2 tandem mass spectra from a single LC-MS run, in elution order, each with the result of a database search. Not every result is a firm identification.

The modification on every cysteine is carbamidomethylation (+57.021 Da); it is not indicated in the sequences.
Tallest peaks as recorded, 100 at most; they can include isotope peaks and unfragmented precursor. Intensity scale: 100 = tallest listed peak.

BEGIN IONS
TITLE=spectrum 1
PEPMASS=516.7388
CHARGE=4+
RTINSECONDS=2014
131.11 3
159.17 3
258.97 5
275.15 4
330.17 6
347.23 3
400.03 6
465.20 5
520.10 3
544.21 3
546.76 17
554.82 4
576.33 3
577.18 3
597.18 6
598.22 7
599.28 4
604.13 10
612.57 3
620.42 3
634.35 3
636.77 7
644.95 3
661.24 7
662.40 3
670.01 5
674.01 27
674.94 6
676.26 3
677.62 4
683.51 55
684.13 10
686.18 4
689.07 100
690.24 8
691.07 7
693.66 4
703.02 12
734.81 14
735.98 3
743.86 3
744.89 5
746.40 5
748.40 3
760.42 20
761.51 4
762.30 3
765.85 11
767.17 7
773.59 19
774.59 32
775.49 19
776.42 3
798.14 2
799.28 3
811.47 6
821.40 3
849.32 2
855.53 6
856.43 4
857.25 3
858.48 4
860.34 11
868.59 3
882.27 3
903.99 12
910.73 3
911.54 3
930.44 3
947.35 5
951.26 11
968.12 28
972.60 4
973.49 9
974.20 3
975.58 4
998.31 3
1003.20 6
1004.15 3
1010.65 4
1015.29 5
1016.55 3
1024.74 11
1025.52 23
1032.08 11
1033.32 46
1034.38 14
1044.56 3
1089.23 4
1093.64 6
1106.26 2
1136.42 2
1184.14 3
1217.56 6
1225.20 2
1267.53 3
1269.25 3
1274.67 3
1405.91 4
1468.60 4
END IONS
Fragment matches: nothing assigned
Ranked matches: unassigned

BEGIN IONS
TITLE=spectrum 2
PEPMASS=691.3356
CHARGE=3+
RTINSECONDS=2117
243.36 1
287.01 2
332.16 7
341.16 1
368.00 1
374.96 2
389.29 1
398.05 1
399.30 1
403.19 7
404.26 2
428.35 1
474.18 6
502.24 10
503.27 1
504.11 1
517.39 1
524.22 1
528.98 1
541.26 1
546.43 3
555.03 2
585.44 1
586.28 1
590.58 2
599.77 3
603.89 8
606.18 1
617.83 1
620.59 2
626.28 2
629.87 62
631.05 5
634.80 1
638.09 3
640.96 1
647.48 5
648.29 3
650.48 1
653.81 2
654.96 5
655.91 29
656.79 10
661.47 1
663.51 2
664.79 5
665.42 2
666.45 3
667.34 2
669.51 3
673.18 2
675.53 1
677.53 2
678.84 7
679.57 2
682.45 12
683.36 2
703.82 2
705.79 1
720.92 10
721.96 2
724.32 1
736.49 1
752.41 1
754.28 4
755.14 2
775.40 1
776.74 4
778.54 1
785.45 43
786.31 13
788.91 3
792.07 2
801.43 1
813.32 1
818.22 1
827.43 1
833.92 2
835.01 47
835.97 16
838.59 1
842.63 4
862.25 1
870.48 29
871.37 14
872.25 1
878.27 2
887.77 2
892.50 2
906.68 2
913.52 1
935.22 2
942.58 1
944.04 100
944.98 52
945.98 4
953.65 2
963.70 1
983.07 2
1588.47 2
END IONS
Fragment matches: nothing assigned
Ranked matches: unidentified

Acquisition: Sample organism: Eubacterium limosum. Recorded for this sample: strain: ATCC 8486; genome: CP019962.1; material: cells; treatment: gamma-butyrobetaine as growth substrate; dose: 50 mM; medium: defined anaerobic low salt medium. The protease here was trypsin. The experiment used Orbitrap Fusion as its mass spectrometer. Expect fragment mass errors of up to 0.5 m/z.